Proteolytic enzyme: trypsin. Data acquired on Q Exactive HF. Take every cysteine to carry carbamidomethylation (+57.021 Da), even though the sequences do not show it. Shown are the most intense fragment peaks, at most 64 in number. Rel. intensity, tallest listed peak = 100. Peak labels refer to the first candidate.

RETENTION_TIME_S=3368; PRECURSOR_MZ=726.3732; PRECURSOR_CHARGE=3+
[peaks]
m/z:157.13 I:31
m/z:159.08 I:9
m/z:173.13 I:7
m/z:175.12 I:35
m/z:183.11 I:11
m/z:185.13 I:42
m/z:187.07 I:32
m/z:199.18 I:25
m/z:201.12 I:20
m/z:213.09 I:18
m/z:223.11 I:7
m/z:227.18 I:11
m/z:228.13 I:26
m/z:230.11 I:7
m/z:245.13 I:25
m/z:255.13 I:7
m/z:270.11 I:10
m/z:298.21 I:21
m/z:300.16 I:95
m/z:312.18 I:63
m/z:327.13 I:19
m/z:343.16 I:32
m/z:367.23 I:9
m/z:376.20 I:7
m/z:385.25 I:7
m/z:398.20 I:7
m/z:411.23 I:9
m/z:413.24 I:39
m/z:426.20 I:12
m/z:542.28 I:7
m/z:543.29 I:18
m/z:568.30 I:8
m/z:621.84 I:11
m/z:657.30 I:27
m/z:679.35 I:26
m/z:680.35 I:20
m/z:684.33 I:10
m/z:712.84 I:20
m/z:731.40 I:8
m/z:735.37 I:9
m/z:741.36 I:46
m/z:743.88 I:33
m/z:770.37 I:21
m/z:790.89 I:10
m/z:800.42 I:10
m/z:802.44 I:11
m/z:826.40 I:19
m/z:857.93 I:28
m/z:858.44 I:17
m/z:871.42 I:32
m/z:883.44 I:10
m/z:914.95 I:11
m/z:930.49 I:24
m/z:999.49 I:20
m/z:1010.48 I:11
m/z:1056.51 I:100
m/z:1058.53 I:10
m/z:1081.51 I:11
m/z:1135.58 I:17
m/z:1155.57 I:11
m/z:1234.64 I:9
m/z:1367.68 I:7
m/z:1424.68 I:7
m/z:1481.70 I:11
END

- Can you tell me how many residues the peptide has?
  21 residues in total.

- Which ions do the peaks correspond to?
  int. AL-CO = 157.13, a2 = 159.08, y1 = 175.12, int. AL = 185.13, b2 = 187.07, int. LL-CO = 199.18, int. PD = 213.09, int. LL = 227.18, int. AVG = 228.13, int. QT = 230.11, int. GPD = 270.11, int. ALL = 298.21, b3 = 300.16, y2 = 312.18, int. GGPD = 327.13, a4 = 385.25, b4 = 413.24, y5 = 657.30, y12^2+ = 684.33, y13^2+ = 712.84, y14^2+ = 741.36, y6 = 770.37, y15^2+ = 790.89, y16^2+ = 826.40, y7 = 871.42, y18-H2O^2+ = 930.49, y8 = 999.49, y9 = 1056.51, y10 = 1155.57, y13 = 1424.68, y14 = 1481.70

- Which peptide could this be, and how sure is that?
  1. DALLLAVGGPDVGQTLTEDHR (prob. 0.90)

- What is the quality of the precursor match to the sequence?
  By calculation the m/z is 726.3781, which means an error of -6.7 ppm.